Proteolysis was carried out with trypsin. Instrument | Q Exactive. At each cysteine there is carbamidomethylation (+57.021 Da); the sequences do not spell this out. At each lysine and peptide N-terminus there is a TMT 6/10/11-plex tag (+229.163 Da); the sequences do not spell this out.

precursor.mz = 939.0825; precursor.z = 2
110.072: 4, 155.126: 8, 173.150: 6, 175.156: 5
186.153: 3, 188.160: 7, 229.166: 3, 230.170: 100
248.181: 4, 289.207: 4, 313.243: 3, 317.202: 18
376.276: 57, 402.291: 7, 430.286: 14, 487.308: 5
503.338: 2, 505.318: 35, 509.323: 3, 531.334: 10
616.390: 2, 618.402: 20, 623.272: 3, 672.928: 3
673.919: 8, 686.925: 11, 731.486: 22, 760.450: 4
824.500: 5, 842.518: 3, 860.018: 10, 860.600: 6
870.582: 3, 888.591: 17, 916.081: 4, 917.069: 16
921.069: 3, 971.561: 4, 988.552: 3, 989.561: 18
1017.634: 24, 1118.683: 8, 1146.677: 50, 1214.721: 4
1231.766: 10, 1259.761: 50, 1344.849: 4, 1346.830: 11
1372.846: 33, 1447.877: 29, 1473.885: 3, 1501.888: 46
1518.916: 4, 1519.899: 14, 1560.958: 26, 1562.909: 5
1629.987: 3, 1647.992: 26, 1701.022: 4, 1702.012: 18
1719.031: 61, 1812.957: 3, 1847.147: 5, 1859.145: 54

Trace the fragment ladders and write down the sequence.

From precursor m/z 939.0825 and charge 2+, the neutral mass comes to 1876.150 Da.

y ions: C-terminus first, starting mass water plus a proton (19.018):
y1 376.276: +357.258 = K(+229.16)
y2 505.318: +129.042 = E
y3 618.402: +113.084 = L/I
y4 731.486: +113.084 = L/I
y 1346.830: +615.344 = an unassigned stretch
y 1447.877: +101.047 = T
y 1560.958: +113.081 = L/I
Between the last y ion and the whole peptide (MH+): 316.20 = S with the terminal +229.16

b ladder, read from the N-terminal end, beginning with a proton (1.007):
b1 317.202: +316.195 = S with the terminal +229.16
b2 430.286: +113.084 = L/I
b3 531.334: +101.048 = T
b4 888.591: +357.257 = K(+229.16)
b5 1017.634: +129.043 = E
b6 1146.677: +129.043 = E
b7 1259.761: +113.084 = L/I
b8 1372.846: +113.085 = L/I
b9 1501.888: +129.042 = E
Subtract the last b ion from the whole peptide (MH+, less water): 357.26 = K(+229.16)

The sequence assigned to this spectrum is SLTKEELIEK, and its computed mass is 1876.149 Da. The mass differences alone cannot distinguish L from I.

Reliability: near certain
Marked peaks: {"376.276": "y1 +K", "505.318": "y2 +E", "618.402": "y3 +I", "731.486": "y4 +L", "1346.830": "y7 +KEE", "673.919": "y7²⁺", "1447.877": "y8 +T", "1560.958": "y9 +L", "317.202": "b1 +S", "430.286": "b2 +L", "531.334": "b3 +T", "888.591": "b4 +K", "1017.634": "b5 +E", "509.323": "b5²⁺", "1146.677": "b6 +E", "1259.761": "b7 +L", "1372.846": "b8 +I", "686.925": "b8²⁺", "1501.888": "b9 +E", "487.308": "y2-H2O", "842.518": "y5-H2O", "971.561": "y6-H2O", "870.582": "b4-H2O", "289.207": "a1", "402.291": "a2", "503.338": "a3", "860.600": "a4", "1118.683": "a6", "1231.766": "a7", "1344.849": "a8", "1473.885": "a9", "230.170": "intact tag"}